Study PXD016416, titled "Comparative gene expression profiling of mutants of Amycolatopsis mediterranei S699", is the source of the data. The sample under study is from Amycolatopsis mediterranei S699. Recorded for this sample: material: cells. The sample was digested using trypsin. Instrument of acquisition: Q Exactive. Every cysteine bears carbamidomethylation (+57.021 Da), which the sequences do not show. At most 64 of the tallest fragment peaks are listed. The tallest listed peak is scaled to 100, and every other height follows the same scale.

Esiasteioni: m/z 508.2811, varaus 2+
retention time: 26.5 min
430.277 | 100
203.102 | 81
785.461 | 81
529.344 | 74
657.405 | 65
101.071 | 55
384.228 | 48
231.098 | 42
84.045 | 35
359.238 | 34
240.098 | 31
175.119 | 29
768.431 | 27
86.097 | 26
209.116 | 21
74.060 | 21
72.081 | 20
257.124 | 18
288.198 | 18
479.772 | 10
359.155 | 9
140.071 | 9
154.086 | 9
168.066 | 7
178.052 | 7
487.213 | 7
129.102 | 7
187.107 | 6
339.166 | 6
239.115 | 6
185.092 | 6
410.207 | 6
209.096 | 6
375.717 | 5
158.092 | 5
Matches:
* TEQQVAAIR, probability 99%
Molecular formula: C42H74N14O15 | Calculated mass: 1014.5458 Da | Bonds covered: 7 of 8 | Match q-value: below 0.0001 | Species: Amycolatopsis mediterranei
Assignments:
430.277 | 100 "y(4)"
203.102 | 81 "a(2)"
785.461 | 81 "y(7)"
529.344 | 74 "y(5)"
657.405 | 65 "y(6)"
101.071 | 55 "immonium Q"
384.228 | 48 "none"
231.098 | 42 "b(2)"
84.045 | 35 "immonium E-18"
359.238 | 34 "y(3)"
240.098 | 31 "none"
175.119 | 29 "y(1)"
768.431 | 27 "y(7)-17"
86.097 | 26 "immonium L/I"
209.116 | 21 "none"
74.060 | 21 "a(1)"
72.081 | 20 "immonium V"
257.124 | 18 "internal-QQ"
288.198 | 18 "y(2)"
479.772 | 10 "none"
359.155 | 9 "b(3)"
140.071 | 9 "none"
154.086 | 9 "none"
168.066 | 7 "none"
178.052 | 7 "none"
487.213 | 7 "b(4)"
129.102 | 7 "none"
187.107 | 6 "none"
339.166 | 6 "none"
239.115 | 6 "none"
185.092 | 6 "none"
410.207 | 6 "none"
209.096 | 6 "none"
375.717 | 5 "none"
158.092 | 5 "y(1)-17"